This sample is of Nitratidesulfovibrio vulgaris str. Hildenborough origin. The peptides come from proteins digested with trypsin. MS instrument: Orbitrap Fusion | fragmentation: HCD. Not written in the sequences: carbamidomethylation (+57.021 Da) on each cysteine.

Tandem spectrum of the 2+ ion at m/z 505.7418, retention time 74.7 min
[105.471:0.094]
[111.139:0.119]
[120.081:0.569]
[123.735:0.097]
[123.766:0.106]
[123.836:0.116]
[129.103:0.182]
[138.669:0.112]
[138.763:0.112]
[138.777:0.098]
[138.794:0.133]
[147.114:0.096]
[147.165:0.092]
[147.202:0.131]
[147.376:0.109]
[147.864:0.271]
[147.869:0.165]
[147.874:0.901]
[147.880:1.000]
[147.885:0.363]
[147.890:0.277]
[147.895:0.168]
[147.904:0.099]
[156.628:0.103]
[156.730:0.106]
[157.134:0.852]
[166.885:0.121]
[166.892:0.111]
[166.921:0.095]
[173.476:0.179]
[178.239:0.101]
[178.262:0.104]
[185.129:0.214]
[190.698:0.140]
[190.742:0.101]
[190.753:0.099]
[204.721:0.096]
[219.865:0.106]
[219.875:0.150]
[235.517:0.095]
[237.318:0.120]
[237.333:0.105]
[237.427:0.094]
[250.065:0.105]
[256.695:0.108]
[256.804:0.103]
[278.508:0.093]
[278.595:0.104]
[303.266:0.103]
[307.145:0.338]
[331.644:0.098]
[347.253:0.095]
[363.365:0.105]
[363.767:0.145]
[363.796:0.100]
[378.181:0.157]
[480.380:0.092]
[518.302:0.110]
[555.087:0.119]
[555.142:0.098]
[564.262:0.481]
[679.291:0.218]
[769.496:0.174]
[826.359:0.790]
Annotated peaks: 120.081 is imm. F, 129.103 is y1-18, 147.114 is y1, 157.134 is a2, 185.129 is b2, 307.145 is y2, 378.181 is y3, 564.262 is y4, 679.291 is y5, 826.359 is y6
Call: ALFDWACK
How sure: 0.99
Calculated monoisotopic mass: 1009.4691 Da | Share of listed intensity explained: 32% | Bonds covered: 6 of 7 | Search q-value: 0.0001 | Species: Nitratidesulfovibrio vulgaris | Observed mass: 1009.469 Da | Residues whose order the peaks leave open: A1-L2